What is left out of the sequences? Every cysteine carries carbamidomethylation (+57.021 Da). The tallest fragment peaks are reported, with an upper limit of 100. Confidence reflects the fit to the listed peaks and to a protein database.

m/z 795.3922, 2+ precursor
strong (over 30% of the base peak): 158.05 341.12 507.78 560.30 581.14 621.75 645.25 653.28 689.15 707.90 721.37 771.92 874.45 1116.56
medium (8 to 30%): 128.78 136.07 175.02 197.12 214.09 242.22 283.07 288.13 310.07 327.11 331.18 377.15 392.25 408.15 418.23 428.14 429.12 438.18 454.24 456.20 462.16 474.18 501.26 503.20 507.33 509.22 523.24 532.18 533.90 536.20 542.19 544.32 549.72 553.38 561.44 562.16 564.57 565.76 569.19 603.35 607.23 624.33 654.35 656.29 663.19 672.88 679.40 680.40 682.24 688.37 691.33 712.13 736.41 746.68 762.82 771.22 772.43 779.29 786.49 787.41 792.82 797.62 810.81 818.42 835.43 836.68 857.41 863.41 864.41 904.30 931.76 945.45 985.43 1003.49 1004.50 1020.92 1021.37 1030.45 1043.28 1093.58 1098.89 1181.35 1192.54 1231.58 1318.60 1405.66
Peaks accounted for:
175.02,y1
503.20,y4
560.30,y5
688.37,y6
787.41,y7
874.45,y8
1003.49,y9
1116.56,y10
1231.58,y11
1318.60,y12
1405.66,y13
474.18,b5
1030.45,b10
158.05,y1-17
857.41,y8-17
341.12,b4-18
456.20,b5-18
569.19,b6-18
331.18,a4
786.49,prec-18^2
561.44,y5 M+1
1004.50,y9 M+1
Proposed peptide: PSSSDLESVQGSLQR
Confidence in the match: 99%
Next best: n/a
Molecular formula: C64H108N20O27
Calculated monoisotopic mass: 1588.7693 Da
Bonds covered: 11 of 14
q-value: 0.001
Source protein: Phycobilisome protein (Tery_0983, Q117G1)
Protein's organism: Trichodesmium erythraeum
Order not shown by the fragments: P1-S2, S12-Q14

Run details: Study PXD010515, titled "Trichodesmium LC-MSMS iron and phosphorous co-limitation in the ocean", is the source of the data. The analysed material came from Trichodesmium erythraeum IMS101. The sample: strain: IMS101. The proteins were cleaved with trypsin. Source instrument: Orbitrap Fusion. Expect fragment mass errors of up to 0.5 m/z.